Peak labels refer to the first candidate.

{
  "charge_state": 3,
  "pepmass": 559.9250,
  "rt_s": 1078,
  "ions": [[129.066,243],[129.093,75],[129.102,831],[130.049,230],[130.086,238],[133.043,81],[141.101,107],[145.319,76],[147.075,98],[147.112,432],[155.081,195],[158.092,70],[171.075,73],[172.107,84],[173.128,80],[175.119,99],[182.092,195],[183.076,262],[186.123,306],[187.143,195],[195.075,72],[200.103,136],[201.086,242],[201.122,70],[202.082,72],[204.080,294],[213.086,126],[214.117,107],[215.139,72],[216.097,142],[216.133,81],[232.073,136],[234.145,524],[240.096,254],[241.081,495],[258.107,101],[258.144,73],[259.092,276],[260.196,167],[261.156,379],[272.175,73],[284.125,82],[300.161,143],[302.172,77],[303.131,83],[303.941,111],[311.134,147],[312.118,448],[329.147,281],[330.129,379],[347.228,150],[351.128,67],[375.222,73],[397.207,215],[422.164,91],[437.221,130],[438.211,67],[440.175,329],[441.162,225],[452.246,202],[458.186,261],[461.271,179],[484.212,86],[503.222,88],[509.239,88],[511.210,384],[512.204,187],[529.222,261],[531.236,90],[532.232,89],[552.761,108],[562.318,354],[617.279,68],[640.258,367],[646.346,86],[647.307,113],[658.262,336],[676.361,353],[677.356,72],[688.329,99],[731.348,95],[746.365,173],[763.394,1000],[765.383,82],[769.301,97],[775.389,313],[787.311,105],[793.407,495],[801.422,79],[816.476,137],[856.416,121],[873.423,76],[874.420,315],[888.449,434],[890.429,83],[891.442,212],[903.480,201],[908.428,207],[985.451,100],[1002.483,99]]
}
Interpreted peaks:
* 129.102 = y1-H2O
* 130.086 = y1-NH3
* 147.112 = y1
* 172.107 = a2
* 173.128 = int LS-CO
* 182.092 = b2-H2O
* 183.076 = b2-NH3
* 200.103 = b2
* 201.086 = int AE
* 201.122 = int LS
* 202.082 = int SN
* 216.097 = int QS
* 216.133 = y2-H2O
* 234.145 = y2
* 240.096 = int EQ-H2O
* 241.081 = int EE-H2O
* 258.107 = int EQ
* 259.092 = int EE
* 303.131 = int SNT
* 311.134 = b3-H2O
* 312.118 = b3-NH3
* 329.147 = b3
* 330.129 = int AEE
* 347.228 = y3
* 437.221 = y8-H2O 2+
* 440.175 = b4-H2O
* 441.162 = b4-NH3
* 458.186 = b4
* 461.271 = y4
* 511.210 = b5-H2O
* 529.222 = b5
* 562.318 = y5
* 640.258 = b6-H2O
* 658.262 = b6
* 676.361 = y6
* 746.365 = y7-NH3
* 763.394 = y7
* 769.301 = b7-H2O
* 787.311 = b7
* 874.420 = y8-NH3
* 891.442 = y8
* 1002.483 = y9-H2O
Proposed peptides: {"QAEEAEEQSNTNLSK": "very high, 99%"}
Mods: none | Share of listed intensity explained: 58% | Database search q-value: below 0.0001 | Precursor neutral mass: 1676.753 Da

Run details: Sample species: Mus musculus. Proteins were cut into peptides with trypsin. Fragment spectra were generated by HCD and measured on Q Exactive HF.